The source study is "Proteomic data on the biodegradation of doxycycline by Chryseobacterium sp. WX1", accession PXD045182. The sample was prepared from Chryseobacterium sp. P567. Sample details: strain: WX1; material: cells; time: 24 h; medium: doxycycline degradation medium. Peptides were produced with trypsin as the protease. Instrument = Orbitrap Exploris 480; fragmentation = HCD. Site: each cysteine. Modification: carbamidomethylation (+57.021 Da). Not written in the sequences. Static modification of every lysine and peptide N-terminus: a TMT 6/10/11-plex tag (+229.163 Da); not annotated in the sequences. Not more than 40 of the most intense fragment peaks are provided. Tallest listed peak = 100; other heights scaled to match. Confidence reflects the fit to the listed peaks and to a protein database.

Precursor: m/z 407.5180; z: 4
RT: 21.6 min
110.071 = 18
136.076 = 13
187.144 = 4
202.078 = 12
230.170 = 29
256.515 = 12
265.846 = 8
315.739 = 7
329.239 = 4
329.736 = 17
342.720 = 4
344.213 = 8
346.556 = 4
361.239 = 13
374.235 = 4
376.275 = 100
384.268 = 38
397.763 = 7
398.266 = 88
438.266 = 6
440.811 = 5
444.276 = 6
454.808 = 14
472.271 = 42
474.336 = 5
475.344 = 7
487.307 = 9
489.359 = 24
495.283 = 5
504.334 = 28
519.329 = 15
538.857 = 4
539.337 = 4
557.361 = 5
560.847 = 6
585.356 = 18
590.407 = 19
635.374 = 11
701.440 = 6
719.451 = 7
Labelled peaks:
376.275,y1
489.359,y2
590.407,y3
719.451,y4
329.736,b2 2+
398.266,b3 2+
265.846,b3 3+
454.808,b4 2+
519.329,b5 2+
346.556,b5 3+
701.440,y4-H2O
560.847,b6-H2O 2+
110.071,immonium H
230.170,cleaved tag
Assignment: KAHLETLK 99%
Modifications: only the fixed ones
Molecular formula: C66[13C]12H134N15[15N]3O18
Order not fixed by the main ion series: K1-A2